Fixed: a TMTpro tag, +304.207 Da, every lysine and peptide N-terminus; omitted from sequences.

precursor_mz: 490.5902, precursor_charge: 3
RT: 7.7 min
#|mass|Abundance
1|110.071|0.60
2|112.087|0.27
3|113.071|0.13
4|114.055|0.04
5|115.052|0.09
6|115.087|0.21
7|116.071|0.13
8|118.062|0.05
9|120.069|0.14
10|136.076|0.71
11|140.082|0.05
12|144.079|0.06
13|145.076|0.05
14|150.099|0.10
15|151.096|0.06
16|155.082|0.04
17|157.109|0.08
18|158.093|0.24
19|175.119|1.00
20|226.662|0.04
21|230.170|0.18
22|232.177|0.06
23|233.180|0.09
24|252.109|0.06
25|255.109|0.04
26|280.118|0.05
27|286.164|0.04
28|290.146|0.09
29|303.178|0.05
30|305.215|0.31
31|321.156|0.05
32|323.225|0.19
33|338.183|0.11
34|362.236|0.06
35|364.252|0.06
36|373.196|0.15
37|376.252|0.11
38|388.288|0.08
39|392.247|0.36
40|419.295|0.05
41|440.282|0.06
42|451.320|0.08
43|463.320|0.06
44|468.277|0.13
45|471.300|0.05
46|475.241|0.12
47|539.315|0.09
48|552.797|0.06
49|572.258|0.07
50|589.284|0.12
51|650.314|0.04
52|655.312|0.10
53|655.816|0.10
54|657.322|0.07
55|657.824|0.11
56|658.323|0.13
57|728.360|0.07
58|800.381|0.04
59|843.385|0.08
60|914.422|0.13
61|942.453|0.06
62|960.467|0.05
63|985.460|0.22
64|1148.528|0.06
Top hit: YAADRNHYR (99%)
Mods: only the fixed ones
Explained intensity: 56%
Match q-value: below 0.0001
Assignments: y1 = 175.119 | Y immonium = 136.076 | H immonium = 110.071 | intact tag = 305.215 | R-NH3 immonium = 112.087 | y1-NH3 = 158.093 | y8-NH3 = 985.460 | y5++ = 373.196 | b1 = 468.277 | y7-NH3 = 914.422 | y3 = 475.241 | y4 = 589.284 | y2 = 338.183 | b2 = 539.315 | y1-H2O = 157.109 | y6-NH3 = 843.385 | y4-NH3 = 572.258 | y5-NH3 = 728.360 | internal NH = 252.109 | a1 = 440.282 | y2-NH3 = 321.156

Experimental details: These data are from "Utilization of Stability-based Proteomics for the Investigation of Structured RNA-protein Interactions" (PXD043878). Organism(s): Homo sapiens. The sample: strain: LNCaP; material: nuclear lysate. Digestion protease: trypsin. The mass spectrometer used was Orbitrap Exploris 480, with HCD as the fragmentation method.